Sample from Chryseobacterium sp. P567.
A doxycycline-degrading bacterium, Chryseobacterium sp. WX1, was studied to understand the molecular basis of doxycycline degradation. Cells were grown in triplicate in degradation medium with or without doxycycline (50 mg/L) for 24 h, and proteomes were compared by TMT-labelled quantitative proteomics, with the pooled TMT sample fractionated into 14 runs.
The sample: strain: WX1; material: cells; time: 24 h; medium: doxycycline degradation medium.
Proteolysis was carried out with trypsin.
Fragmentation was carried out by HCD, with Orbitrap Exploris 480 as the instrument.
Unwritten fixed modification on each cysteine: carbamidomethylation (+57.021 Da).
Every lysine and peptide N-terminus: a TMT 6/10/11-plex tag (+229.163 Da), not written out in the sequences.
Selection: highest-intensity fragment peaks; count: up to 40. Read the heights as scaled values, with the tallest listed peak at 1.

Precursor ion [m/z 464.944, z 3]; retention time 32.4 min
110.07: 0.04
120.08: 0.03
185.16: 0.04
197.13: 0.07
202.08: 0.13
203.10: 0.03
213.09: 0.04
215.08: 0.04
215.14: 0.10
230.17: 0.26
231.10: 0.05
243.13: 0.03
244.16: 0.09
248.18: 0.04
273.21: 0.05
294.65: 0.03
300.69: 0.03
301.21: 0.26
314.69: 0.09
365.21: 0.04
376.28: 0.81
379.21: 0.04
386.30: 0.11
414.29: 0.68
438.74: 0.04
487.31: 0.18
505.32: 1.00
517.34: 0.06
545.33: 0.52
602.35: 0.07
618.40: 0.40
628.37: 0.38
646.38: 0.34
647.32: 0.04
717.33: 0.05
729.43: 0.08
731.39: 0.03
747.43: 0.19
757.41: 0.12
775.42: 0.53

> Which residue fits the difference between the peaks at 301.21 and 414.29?
The interval measures 113.08 and matches leucine or isoleucine (L/I), residue mass 113.08.

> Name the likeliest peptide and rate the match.
1. AIMTELEK (very strong, 99%)

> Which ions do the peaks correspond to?
y1 (376.28) | y2 (505.32) | y3 (618.40) | b1 (301.21) | b2 (414.29) | b3 (545.33) | b4 (646.38) | b5 (775.42) | y2-18 (487.31) | y2-18^2 (244.16) | y4-18 (729.43) | b4-18 (628.37) | b5-18 (757.41) | a1 (273.21) | a2 (386.30) | a3 (517.34) | a5 (747.43) | int TE-28 (203.10) | int TE-18 (213.09) | int EL-28 (215.14) | int TE (231.10) | int EL (243.13) | intact tag (230.17)

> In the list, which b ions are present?
b1, b2, b3, b4 and b5.

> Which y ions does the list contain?
y1, y2 and y3.

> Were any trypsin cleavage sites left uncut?
Zero missed sites.

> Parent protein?
ATP-dependent Clp protease ATP-binding subunit (EG352_15105, A0AAD1DXE3, Chryseobacterium indologenes), residues 285 to 292; number of other genes with the same peptide: 4.